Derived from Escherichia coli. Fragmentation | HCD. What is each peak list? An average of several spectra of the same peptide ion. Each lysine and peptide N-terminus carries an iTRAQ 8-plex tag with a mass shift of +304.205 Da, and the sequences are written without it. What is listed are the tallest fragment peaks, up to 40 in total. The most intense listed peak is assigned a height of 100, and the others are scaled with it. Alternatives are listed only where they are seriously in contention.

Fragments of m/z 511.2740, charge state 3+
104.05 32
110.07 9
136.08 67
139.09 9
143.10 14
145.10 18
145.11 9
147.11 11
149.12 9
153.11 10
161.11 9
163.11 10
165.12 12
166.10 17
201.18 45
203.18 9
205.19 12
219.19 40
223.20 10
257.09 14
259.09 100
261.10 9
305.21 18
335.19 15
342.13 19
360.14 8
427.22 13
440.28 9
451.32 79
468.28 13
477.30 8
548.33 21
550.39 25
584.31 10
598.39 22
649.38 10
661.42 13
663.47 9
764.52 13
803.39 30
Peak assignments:
imm. M	104.05
imm. Y	136.08
tag ion	305.21
a1	440.28
y1	451.32
b1	468.28
y2	598.39
b4	803.39
Call: YDYGMFK 99%
Theoretical neutral mass: 1530.8002 Da
Intensity explained: 33%
Bond coverage: 4 of 6